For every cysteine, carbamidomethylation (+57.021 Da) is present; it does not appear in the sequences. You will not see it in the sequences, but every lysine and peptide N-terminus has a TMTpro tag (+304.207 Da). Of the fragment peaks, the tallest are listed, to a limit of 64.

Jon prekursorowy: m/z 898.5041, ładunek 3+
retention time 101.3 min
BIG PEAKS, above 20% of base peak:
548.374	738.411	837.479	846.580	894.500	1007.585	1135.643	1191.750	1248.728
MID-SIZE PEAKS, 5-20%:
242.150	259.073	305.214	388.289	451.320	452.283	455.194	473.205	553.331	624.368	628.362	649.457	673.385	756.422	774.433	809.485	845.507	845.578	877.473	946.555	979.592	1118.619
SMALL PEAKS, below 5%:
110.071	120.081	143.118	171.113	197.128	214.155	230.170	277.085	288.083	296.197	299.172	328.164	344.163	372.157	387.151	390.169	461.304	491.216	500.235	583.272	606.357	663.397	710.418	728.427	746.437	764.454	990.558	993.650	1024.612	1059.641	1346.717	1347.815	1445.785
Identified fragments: 120.081 = imm F, 143.118 = internal GI-CO, 171.113 = internal GI, 214.155 = internal IQ-CO, 242.150 = internal IQ, 288.083 = internal GDD, 299.172 = internal GIQ, 305.214 = tag ion, 387.151 = internal VGDD, 451.320 = y1, 452.283 = b1, 548.374 = y2, 553.331 = b2, 606.357 = b3-H2O, 624.368 = b3, 628.362 = y3-NH3, 710.418 = a4, 728.427 = y4-H2O, 738.411 = b4, 746.437 = y4, 809.485 = a5, 837.479 = b5, 845.507 = y5, 877.473 = b6-NH3, 894.500 = b6, 946.555 = y6, 979.592 = a7, 990.558 = b7-NH3, 1007.585 = b7, 1059.641 = y7, 1118.619 = b8-NH3, 1135.643 = b8, 1248.728 = b9, 1346.717 = y10, 1445.785 = y11
Suggested sequence: FTANVGIQIVGDDLTVTN[Ammonia-loss]PK, 75%
Measured neutral mass: 2692.490 Da

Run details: The sample is from Rattus norvegicus. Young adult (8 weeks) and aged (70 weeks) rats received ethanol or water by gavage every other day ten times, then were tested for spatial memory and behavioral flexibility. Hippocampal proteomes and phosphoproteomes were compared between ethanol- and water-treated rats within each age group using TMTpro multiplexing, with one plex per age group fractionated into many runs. Sample details: material: hippocampus; time: young adult (8 weeks old at start); tmt mix: ethanol gavage and water gavage rats; fraction: 8. Proteolytic enzyme: trypsin. Measurements were performed with Q Exactive HF as the instrument.